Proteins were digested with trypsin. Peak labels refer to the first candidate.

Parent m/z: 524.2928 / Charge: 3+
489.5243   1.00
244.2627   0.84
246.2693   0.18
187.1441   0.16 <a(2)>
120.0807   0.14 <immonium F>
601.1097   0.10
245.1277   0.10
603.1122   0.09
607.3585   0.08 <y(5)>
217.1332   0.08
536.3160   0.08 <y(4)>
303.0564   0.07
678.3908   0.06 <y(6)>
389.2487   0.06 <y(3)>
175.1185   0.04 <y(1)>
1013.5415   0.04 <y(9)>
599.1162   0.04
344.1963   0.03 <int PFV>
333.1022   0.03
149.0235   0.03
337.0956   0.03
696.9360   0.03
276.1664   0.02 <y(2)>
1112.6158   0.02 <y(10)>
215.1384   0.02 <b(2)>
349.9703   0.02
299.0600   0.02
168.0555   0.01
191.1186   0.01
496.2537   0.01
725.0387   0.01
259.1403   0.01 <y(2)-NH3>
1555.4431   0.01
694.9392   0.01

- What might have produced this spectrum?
  TIPFVSTFAAFLTR (high, 99%)